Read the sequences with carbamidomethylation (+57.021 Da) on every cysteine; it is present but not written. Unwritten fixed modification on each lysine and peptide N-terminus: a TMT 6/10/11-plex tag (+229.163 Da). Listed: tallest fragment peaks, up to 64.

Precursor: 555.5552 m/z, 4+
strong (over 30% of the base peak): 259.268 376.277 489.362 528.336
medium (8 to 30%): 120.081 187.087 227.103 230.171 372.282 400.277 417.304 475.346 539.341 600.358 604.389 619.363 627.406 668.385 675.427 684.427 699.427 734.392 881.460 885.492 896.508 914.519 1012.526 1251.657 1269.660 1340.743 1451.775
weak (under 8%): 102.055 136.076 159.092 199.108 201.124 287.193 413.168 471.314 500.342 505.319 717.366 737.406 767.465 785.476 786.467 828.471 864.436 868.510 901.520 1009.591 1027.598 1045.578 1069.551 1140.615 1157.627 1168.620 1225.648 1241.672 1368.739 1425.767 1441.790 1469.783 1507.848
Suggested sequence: GIQVGTEIM(ox)SGPEADIK
Match probability: 99%
Not ruled out: none close
PTMs: oxidation on M9 | Backbone bonds with an ion: 14 of 16 | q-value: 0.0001 | Residues the ladder does not order: S10-G11, P12-E13
Peak labels: 102.055 (Imm-E) | 199.108 (PE-CO internal) | 227.103 (PE internal) | 230.171 (intact tag) | 287.193 (b1) | 372.282 (a2) | 376.277 (y1) | 400.277 (b2) | 413.168 (PEAD internal) | 489.362 (y2) | 500.342 (a3) | 528.336 (b3) | 604.389 (y3) | 627.406 (b4) | 675.427 (y4) | 684.427 (b5) | 767.465 (b6-H2O) | 785.476 (b6) | 896.508 (b7-H2O) | 901.520 (y6) | 914.519 (b7) | 1009.591 (b8-H2O) | 1027.598 (b8) | 1045.578 (y8)
Probably co-isolated: GVEERPDGVTVTFEVK, charge 4, m/z 555.81; its peaks: 475.346 (y2) | 1012.526 (b7) | 1069.551 (b8) | 1168.620 (b9) | 1368.739 (b11) | 1469.783 (b12)

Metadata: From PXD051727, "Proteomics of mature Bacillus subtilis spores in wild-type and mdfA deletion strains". Sample species: Bacillus subtilis PY79. The sample: strain: PY79; material: mature spores; extract: high pH reversed-phase peptide fraction; fraction: 3. Proteins were digested with trypsin. The data come from Orbitrap Fusion.